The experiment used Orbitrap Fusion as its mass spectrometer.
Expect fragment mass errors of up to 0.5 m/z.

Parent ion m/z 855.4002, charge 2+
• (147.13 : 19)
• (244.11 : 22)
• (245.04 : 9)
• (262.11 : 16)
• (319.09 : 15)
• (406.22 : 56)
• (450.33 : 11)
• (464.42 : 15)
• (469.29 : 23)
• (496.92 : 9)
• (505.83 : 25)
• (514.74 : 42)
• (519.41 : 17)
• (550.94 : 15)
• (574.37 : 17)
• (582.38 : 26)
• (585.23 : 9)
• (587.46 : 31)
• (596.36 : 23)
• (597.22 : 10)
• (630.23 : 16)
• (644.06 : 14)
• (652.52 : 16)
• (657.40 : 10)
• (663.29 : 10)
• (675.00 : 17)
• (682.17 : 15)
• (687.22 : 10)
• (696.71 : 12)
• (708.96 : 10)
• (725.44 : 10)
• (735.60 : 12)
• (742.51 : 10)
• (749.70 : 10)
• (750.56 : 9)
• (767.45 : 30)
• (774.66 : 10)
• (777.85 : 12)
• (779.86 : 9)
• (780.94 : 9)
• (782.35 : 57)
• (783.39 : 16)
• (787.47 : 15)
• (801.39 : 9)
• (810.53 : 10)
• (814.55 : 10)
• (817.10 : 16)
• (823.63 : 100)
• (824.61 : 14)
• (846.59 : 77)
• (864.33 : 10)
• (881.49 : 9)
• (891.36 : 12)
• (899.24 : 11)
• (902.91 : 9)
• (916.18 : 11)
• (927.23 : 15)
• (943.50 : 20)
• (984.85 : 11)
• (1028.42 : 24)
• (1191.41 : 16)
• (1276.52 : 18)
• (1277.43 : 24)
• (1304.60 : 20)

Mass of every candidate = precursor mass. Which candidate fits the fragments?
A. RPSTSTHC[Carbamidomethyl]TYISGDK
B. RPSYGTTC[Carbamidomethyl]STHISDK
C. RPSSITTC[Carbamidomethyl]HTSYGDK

A

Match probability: 99%
Assigned peaks: 846.59 is prec-H2O²⁺, 782.35 is b14²⁺, 406.22 is y4, 514.74 is b9²⁺, 587.46 is b10-H2O²⁺, 767.45 is b7, 1028.42 is b9, 244.11 is y2-H2O, 1304.60 is b11, 943.50 is y8, 147.13 is y1, 519.41 is y5, 1191.41 is b10, 630.23 is b6, 262.11 is y2, 682.17 is y6, 319.09 is y3, 927.23 is b8